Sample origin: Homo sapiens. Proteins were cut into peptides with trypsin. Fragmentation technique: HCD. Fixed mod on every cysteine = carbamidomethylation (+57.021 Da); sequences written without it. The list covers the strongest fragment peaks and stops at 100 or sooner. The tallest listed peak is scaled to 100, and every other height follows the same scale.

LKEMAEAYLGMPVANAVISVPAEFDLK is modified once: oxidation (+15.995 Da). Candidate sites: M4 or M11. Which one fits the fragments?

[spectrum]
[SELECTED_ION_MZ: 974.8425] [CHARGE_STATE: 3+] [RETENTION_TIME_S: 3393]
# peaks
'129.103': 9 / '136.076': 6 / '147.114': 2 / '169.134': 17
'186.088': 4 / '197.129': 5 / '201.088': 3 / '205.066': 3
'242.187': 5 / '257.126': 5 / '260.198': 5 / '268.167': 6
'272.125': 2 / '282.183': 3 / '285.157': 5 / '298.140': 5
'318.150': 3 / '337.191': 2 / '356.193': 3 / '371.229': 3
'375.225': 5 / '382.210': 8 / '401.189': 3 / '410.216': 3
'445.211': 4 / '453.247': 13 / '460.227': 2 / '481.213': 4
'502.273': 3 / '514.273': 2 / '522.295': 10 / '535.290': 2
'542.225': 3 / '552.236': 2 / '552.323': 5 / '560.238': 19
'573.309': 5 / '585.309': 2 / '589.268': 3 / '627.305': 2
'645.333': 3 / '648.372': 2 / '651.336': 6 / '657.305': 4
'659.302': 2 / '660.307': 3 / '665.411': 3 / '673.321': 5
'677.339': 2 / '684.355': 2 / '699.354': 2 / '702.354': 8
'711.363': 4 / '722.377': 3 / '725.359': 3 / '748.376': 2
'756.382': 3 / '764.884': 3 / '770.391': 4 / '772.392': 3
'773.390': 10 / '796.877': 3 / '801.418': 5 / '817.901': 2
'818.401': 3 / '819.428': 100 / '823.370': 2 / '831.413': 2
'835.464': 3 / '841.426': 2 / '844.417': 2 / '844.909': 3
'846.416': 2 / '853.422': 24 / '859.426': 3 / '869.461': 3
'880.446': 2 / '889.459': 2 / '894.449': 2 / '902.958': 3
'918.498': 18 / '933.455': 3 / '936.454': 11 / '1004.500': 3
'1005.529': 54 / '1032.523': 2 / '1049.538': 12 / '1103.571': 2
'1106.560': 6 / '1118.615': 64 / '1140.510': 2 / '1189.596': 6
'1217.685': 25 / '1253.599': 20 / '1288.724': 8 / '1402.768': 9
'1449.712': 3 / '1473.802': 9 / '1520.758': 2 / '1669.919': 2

Answer: M11 (LKEMAEAYLGM(+15.99)PVANAVISVPAEFDLK). Modification at M11 explains b(7) at 773.390, b(8) at 936.454 and b(9) at 1049.538; modification at M4 does not.

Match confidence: very high
Assignments:
129.10,y(1)-18
136.08,Y immonium
147.11,y(1)
169.13,int. PV-28
186.09,int. AN
197.13,int. PV
201.09,int. AE
205.07,int. GM(+15.99)
242.19,b(2)
257.13,int. ANA
260.20,y(2)
268.17,int. PVA
272.13,int. AEA
285.16,int. VAN
298.14,int. PAE
318.15,int. LGM(+15.99)
356.19,int. VANA
371.23,b(3)
375.23,y(3)
382.21,int. PVAN
401.19,int. GM(+15.99)PV
410.22,y(7)^2+
445.21,int. PAEF
453.25,int. PVANA
460.23,int. KEMA
481.21,int. YLGM(+15.99)
502.27,b(4)
522.30,y(4)
560.24,int. PAEFD
573.31,b(5)
627.31,b(11)^2+
651.34,y(5)
673.32,int. PAEFDL
702.35,b(6)
722.38,y(6)
725.36,b(13)^2+
773.39,b(7)
801.42,y(7)-18
817.90,b(15)^2+
818.40,b(15)^2+ iso1
819.43,y(7)
835.46,y(16)^2+
844.42,b(16)-18^2+
844.91,b(16)-17^2+
853.42,b(16)^2+
894.45,b(17)-17^2+
902.96,b(17)^2+
918.50,y(8)
936.45,b(8)
1005.53,y(9)
1032.52,b(9)-17
1049.54,b(9)
1106.56,b(10)
1118.62,y(10)
1189.60,b(11)-64
1217.69,y(11)
1253.60,b(11)
1288.72,y(12)
1402.77,y(13)
1449.71,b(13)
1473.80,y(14)
1520.76,b(14)
1669.92,y(16)